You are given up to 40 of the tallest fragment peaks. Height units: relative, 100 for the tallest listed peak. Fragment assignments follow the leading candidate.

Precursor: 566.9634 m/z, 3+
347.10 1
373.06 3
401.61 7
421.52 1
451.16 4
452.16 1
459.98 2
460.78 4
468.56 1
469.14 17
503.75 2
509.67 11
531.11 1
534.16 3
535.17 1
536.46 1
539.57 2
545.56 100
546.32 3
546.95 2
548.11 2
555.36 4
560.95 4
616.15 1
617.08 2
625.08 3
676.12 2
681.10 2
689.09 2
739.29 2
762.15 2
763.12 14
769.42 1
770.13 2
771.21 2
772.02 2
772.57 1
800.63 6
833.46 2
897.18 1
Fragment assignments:
- y4, 534.16
- b6++, 509.67
- b10++, 763.12
- y4 isotope, 535.17
Top hit: (tmtpro)-RPEDTDM(ox)VIFR
Reliability: probable
Modifications: a TMTpro tag on the N-terminus and oxidation on M7 | Intensity explained: 13% | Precursor neutral mass: 1697.868 Da | Order taken from the database: R1-D6, V8-F10

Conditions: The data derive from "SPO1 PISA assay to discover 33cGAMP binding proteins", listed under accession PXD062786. Sample organism: Bacillus phage SPO1. The sample: material: phage-infected cell lysate; extract: soluble protein after heat treatment (PISA); multiplexed conditions: buffer control, 3′3′-cGAMP 200 µM, 3′3′-cGG 200 µM; heat gradient 48–58 °C. Cleaved with trypsin. Measured on Orbitrap Eclipse (CID). Fragment tolerance: 0.5 m/z.